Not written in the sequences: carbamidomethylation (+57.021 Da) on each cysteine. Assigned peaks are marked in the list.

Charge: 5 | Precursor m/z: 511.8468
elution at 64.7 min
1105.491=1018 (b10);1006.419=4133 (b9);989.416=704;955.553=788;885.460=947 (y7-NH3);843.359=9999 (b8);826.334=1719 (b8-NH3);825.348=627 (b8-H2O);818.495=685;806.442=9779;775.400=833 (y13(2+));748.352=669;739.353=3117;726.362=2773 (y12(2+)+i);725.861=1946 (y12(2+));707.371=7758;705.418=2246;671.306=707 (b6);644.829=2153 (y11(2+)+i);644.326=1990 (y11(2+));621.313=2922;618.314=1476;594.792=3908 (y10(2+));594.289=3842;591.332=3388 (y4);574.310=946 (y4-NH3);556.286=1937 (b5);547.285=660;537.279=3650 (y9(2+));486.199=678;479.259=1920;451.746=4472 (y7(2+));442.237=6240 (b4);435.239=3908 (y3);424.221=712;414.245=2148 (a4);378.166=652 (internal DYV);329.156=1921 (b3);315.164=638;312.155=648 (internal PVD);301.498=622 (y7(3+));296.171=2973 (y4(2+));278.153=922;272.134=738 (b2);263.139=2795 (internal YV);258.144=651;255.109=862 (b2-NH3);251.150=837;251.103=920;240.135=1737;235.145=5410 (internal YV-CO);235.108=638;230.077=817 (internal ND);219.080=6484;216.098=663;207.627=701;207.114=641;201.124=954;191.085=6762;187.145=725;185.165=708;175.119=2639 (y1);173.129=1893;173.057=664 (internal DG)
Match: DRGINDGDYVYVDGNPVDRPYR
Estimated probability: 99%
Modified residues: none
Formula: C110H163N33O38
Theoretical neutral mass: 2554.1837 Da
Explained intensity: 56%
Bonds covered: 15 of 21
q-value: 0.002
Precursor neutral mass: 2554.198 Da
Residues whose order the peaks leave open: D1-R2, G7-D8, G14-N15, P16-D18, P20-Y21

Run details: The sample is from Nitrospira marina Nb-295. Filtered fixed cells lysed in SDS buffer; tube-gel trypsin digestion with reduction/alkylation; nanoLC C18 160 min gradient on Q Exactive Orbitrap, data-dependent top 15 MS/MS, m/z 380-1580. Experimental condition: strain: Nb-295; material: cells. The sample was digested using trypsin. Which instrument? Q Exactive.